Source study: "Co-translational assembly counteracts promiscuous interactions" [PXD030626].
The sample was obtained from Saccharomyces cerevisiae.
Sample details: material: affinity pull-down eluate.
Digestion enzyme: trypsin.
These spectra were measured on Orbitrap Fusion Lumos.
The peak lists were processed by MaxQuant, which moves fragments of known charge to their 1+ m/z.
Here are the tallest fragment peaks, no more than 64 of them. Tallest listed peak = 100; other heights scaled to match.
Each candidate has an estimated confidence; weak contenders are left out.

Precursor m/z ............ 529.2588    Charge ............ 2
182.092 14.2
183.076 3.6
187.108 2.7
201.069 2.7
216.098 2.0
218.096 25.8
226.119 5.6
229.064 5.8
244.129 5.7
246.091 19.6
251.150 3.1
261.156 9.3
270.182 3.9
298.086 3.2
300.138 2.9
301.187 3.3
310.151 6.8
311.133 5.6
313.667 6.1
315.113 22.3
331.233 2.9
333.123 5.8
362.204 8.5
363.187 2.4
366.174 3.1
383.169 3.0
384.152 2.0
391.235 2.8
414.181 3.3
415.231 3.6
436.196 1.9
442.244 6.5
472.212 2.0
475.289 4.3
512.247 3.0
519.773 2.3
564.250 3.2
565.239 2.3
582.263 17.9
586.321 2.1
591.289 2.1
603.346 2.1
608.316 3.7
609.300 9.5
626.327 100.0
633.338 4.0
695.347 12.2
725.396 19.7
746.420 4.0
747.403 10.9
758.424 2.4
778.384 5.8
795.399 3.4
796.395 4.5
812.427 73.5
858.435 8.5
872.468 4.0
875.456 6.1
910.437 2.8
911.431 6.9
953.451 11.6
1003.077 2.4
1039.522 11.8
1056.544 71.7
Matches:
1. NMSVPNNGPK (prob. 99%)
Chemical formula: C43H72N14O15S
Matched intensity: 50%
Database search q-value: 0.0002
From protein: Nucleolar protein NET1 (NET1, P47035)
Residues: 732-741
Protein's organism: Saccharomyces cerevisiae
Order taken from the database: N1-M2, P5-N6, G8-K10
Annotation: 187.108: internal SV | 218.096: a_2+ | 229.064: b_2-NH3+ | 246.091: b_2+ | 301.187: y_3+ | 313.667: y_6++ | 315.113: b_3-H2O+ | 333.123: b_3+ | 383.169: internal PNNG | 414.181: b_4-H2O+ | 415.231: y_4+ | 512.247: y_5-NH3+ | 609.300: y_6-NH3+ | 626.327: y_6+ | 725.396: y_7+ | 795.399: y_8-NH3+ | 812.427: y_8+